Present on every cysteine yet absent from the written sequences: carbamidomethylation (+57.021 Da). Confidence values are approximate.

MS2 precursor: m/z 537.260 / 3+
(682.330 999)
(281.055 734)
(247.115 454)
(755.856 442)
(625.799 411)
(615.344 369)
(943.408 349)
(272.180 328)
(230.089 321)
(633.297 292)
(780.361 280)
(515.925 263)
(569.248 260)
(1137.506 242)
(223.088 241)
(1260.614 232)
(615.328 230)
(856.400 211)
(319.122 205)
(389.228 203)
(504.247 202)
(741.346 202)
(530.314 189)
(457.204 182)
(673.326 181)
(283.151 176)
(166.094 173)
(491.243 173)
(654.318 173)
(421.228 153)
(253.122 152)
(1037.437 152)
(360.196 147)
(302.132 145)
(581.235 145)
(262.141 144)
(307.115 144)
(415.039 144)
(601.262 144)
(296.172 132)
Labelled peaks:
262.141 → y2 +DK
491.243 → y4 +TQ
654.318 → y5 +Y
741.346 → y6 +S
943.408 → y8 +SD
1137.506 → y10 +GH
569.248 → y10^2
625.799 → y11^2 +L
682.330 → y12^2 +L
755.856 → y13^2 +M[Oxidation]
247.115 → b2 +VM[Oxidation]
360.196 → b3 +L
530.314 → b5 +LG
673.326 → y12-H2O^2
515.925 → parent-CH4SO^3
Candidates, best first:
* VM[Oxidation]LLGHSDSYTQDK [99%]
Modifications: oxidation on M2
Elemental formula: C68H108N18O25S
Explained intensity: 45%
Backbone bonds with an ion: 10 of 13
Observed mass: 1608.758 Da

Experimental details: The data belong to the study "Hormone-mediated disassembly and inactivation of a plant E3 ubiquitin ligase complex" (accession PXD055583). The sample under study is from Arabidopsis thaliana. Samples loaded on concentrator gel, in-gel trypsin digestion (Bruker Proteineer); nanoLC on BEH C18 column, 150 min gradient; TripleTOF 5600, positive ESI, information-dependent acquisition. Digested with trypsin. Acquisition instrument: TripleTOF 5600.